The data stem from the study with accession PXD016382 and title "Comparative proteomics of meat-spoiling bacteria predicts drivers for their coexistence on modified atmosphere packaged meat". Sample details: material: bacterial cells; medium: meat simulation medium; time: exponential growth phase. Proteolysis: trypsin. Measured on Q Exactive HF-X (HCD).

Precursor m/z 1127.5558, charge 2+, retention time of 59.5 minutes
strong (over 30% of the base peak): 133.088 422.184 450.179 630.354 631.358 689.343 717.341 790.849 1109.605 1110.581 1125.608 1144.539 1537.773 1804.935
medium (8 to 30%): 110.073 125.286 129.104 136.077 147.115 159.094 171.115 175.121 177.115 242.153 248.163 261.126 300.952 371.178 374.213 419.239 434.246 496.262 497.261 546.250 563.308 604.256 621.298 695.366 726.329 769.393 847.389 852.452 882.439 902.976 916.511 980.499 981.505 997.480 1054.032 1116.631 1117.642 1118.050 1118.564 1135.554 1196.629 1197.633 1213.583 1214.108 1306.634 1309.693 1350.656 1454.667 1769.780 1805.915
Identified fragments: y1 +K = 147.12, y2 +T = 248.16, y3 +W = 434.25, y9 = 1110.58, y14 = 1537.77, y14(2+) = 769.39, y17 +PGL = 1804.94, y17(2+) = 902.98, b5 = 450.18, b7 +PG = 604.26, b8 +L = 717.34, b13 = 1144.54, b14(2+) +P = 621.30, y1-18 = 129.10, y5-17 = 631.36, a5 = 422.18, a8 = 689.34, AAPM internal = 371.18, PGLPM internal = 496.26, imm(H) = 110.07, imm(Y) = 136.08, imm(W) = 159.09
Possible peptides:
1. AN(-nh3)SGHPGLPMGAAPMAYTLWTK: 35%
2. something unlisted: 65%